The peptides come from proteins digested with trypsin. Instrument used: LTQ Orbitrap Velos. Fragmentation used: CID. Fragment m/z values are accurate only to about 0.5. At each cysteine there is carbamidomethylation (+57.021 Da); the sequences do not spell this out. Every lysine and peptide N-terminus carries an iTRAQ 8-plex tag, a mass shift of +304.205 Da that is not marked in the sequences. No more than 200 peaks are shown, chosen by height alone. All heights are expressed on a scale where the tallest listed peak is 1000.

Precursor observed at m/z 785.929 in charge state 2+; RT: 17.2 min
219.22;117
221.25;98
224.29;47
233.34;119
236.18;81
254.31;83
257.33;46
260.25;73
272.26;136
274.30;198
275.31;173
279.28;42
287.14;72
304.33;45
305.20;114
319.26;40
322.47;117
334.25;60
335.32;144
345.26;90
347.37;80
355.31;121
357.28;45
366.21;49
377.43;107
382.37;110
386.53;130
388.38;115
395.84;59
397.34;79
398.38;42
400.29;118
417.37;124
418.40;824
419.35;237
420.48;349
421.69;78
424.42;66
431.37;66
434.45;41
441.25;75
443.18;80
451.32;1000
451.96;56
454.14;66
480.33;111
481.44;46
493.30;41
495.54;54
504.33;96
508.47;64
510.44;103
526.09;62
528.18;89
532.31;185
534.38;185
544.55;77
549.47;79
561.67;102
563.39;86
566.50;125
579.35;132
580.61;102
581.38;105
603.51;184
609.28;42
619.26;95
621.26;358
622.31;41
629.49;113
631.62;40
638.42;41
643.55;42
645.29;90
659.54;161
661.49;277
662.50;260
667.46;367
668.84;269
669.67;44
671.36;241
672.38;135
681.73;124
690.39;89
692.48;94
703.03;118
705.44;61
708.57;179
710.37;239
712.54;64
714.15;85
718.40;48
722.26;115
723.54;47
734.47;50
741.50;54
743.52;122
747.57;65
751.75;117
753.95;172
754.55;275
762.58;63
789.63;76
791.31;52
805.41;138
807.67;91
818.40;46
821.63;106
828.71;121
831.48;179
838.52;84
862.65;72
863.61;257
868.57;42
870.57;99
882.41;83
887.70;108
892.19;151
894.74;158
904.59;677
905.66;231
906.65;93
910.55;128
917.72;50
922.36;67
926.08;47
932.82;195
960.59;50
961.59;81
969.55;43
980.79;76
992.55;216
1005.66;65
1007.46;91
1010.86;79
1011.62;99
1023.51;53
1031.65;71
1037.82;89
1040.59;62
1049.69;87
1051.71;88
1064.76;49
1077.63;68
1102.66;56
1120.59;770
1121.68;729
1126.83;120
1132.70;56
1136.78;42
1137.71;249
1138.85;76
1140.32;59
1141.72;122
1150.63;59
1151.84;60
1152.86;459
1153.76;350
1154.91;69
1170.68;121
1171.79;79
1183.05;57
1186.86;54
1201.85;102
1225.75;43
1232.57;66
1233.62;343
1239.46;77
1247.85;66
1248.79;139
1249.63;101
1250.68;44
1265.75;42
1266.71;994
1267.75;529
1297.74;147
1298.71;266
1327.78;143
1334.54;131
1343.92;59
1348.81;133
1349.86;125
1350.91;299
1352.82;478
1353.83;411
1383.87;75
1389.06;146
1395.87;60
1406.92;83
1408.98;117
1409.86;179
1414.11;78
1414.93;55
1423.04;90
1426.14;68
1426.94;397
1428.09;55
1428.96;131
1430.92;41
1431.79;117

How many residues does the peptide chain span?
8 residues in total.

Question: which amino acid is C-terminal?
K = lysine.

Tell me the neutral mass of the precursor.
Result 1569.843 Da; calc: (m/z − 1.00728) × 2.

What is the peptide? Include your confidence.
LNEQDTDK 0.95

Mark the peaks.
451.32 [y1], 418.40 [b1], 1120.59 [b7], 904.59 [b5], 667.46 [y3], 661.49 [b3], 419.35 [b1+i], 905.66 [b5+i], 532.31 [b2], 910.55 [y5], 566.50 [y2], 789.63 [b4], 1005.66 [b6], 1102.66 [b7-H2O], 643.55 [b3-H2O]

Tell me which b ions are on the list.
b1, b2, b3, b4, b5, b6 and b7.

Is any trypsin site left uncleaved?
The peptide contains none.